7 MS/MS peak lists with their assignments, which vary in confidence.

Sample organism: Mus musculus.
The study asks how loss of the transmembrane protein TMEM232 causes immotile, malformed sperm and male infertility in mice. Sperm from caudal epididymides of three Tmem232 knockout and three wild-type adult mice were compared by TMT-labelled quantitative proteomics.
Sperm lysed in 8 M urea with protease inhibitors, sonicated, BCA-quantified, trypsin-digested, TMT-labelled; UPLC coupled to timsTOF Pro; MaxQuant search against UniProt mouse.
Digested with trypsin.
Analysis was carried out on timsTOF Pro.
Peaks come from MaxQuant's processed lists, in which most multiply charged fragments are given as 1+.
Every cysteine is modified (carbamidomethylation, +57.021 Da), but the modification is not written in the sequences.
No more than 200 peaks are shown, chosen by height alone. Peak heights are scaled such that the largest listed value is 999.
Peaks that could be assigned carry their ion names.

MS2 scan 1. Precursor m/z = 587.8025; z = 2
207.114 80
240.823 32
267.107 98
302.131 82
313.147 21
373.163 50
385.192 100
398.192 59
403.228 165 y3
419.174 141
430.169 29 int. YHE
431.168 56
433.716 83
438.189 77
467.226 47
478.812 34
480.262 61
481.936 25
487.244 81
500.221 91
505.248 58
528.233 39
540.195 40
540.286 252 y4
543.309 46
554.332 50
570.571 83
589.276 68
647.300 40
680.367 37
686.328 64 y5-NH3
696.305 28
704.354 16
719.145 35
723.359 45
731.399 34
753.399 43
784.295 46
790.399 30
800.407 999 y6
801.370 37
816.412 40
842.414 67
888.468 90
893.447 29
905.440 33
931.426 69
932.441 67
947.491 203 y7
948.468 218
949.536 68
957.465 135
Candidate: NIFPYHEVR
Confidence: about even

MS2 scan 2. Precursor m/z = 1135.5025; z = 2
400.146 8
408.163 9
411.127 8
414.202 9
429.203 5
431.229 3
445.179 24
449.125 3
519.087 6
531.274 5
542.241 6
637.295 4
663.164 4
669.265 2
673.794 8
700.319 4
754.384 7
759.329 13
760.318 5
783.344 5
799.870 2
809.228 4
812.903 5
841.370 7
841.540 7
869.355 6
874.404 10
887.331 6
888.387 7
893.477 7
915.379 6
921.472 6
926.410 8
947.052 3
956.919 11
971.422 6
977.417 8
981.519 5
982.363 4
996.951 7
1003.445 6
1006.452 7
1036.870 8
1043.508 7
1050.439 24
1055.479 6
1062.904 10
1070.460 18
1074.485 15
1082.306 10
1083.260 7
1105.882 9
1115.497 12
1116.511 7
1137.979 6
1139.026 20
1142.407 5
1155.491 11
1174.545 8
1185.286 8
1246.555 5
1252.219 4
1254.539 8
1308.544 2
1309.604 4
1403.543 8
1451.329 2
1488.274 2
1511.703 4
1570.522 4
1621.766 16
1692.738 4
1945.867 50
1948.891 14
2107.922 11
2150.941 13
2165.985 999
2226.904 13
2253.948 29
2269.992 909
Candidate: unassigned

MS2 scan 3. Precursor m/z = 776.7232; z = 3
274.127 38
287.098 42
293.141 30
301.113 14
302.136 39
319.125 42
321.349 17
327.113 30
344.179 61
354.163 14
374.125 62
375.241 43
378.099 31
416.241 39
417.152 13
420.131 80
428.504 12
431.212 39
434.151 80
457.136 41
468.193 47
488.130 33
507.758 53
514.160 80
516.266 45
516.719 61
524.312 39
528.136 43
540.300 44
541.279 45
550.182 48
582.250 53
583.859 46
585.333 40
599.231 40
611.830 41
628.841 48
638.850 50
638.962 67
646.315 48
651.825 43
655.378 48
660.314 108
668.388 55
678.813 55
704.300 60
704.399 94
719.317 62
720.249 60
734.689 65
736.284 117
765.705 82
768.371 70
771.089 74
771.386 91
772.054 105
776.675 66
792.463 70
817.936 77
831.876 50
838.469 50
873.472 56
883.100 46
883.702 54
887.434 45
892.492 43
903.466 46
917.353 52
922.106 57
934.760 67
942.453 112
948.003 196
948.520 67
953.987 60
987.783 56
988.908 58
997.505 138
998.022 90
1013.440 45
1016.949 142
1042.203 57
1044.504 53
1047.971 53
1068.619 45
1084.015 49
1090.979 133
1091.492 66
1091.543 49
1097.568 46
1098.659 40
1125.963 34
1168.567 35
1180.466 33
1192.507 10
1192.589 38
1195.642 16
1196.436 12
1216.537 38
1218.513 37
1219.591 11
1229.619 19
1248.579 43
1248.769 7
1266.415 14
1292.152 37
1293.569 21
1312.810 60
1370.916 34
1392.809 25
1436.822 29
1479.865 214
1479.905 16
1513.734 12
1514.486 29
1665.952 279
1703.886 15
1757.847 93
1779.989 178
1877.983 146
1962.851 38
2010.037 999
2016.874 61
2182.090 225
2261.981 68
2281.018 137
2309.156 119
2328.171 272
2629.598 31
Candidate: not identified

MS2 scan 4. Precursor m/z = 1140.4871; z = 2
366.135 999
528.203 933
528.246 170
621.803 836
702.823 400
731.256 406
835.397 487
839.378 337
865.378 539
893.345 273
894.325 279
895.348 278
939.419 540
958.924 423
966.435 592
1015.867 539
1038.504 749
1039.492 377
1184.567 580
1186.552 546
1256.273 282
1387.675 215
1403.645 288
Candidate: not identified

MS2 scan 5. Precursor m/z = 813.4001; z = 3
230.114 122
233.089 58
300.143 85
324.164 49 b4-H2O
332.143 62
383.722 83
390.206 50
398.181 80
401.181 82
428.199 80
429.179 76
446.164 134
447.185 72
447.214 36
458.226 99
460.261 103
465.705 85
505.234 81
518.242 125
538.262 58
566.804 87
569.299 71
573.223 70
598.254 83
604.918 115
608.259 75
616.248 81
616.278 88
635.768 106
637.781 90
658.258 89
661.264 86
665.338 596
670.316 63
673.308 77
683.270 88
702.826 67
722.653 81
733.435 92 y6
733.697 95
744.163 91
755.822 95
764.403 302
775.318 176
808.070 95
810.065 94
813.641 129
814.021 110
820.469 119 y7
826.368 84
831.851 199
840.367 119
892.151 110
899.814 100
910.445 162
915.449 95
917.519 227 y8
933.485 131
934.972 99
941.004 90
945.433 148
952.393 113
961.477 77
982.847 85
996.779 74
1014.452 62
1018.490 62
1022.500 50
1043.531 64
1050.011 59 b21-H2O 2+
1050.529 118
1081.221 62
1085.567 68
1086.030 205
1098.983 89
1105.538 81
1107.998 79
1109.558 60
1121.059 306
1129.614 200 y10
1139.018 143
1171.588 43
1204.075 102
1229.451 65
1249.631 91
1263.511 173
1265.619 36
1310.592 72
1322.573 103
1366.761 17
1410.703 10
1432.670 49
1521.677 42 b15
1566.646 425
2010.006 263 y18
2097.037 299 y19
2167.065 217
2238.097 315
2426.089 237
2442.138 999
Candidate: AQAASGICAHLNDPDPSGQLLFR
Confidence: more likely than not

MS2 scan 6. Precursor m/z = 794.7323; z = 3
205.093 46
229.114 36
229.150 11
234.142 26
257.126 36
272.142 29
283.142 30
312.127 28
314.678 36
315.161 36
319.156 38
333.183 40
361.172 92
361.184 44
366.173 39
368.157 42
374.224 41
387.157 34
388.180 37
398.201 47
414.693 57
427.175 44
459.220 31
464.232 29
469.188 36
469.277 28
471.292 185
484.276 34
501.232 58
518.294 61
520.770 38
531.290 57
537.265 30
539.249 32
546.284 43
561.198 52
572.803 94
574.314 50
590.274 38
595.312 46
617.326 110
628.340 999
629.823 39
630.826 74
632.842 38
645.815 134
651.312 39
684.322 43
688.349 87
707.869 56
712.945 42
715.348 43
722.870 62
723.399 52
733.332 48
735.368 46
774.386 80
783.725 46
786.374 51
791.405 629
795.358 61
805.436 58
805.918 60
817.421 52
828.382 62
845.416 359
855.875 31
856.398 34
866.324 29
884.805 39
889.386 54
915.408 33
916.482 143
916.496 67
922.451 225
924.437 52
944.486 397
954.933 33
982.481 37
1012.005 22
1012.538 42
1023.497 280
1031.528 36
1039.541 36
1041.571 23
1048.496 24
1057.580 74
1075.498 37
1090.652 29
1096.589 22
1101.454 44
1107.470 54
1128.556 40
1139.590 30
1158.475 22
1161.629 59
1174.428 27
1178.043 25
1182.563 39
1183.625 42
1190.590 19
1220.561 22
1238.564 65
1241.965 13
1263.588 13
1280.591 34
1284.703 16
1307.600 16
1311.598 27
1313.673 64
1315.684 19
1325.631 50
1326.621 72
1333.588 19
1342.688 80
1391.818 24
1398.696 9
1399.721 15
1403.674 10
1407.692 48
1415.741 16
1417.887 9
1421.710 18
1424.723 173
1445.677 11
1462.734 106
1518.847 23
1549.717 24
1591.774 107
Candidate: no reliable match

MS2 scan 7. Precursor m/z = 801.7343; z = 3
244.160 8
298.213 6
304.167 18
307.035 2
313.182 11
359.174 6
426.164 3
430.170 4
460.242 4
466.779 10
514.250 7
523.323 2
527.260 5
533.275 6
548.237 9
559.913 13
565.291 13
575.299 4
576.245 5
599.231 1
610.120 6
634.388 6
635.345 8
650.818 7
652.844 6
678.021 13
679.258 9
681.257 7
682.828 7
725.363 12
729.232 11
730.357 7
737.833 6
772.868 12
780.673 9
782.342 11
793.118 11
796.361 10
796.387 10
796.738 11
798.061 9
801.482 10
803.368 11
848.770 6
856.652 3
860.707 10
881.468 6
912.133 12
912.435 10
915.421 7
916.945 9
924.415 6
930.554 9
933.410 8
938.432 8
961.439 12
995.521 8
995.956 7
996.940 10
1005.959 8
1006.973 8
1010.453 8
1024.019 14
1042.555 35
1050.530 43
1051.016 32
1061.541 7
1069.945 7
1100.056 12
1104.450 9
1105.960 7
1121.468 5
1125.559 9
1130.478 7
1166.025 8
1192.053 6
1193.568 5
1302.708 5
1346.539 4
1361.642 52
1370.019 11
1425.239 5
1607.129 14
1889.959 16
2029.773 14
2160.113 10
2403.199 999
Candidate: no confident match